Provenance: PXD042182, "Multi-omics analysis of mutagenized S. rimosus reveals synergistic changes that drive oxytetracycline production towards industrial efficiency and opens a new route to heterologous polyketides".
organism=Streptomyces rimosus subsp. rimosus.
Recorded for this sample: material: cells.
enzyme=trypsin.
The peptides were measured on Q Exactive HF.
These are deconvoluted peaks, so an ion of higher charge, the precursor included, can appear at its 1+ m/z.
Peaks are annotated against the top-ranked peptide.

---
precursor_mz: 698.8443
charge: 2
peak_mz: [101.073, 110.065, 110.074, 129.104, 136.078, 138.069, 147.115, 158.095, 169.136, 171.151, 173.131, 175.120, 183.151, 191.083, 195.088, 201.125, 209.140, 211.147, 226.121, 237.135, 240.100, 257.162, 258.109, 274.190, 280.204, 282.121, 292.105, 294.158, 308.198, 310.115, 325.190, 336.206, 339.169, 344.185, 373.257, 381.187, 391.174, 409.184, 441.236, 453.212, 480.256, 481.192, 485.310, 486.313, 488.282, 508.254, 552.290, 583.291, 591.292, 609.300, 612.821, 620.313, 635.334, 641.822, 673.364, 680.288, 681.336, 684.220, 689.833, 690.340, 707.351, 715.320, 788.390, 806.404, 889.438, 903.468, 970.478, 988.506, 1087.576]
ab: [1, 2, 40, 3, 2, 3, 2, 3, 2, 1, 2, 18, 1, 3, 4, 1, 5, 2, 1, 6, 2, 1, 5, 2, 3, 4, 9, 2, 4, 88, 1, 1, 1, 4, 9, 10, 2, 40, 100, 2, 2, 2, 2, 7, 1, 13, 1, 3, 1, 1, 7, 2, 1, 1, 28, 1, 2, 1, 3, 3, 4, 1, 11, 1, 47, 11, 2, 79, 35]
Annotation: immonium H (110.074); y1-NH3 (158.095); int. VT-CO (173.131); y1 (175.120); int. GH (195.088); int. VT (201.125); int. HV-CO (209.140); int. HV (237.135); y2-NH3 (257.162); y2 (274.190); a3 (282.121); b3-H2O (292.105); int. GHV (294.158); b3 (310.115); int. HVV (336.206); y3 (373.257); a4 (381.187); b8^2 (391.174); b4 (409.184); a5 (480.256); y4 (488.282); b5 (508.254); b6-H2O (591.292); b6 (609.300); y11^2 (612.821); y6 (673.364); precursor-H2O^2 (689.833); precursor-H2O^2 13C (690.340); y7 (788.390); y8 (889.438); y9 (988.506); y10 (1087.576)
Top candidate: DGHVVTDGQDVVR [99%]
Modifications: none | Formula: C57H93N19O22 | Theoretical neutral mass: 1395.6743 Da | Bonds covered: 11 of 12 | Protein: [acyl-carrier-protein] S-malonyltransferase (fabD, A0ABY3Z7P4) | Position in protein: 228-240 | Observed mass: 1395.674 Da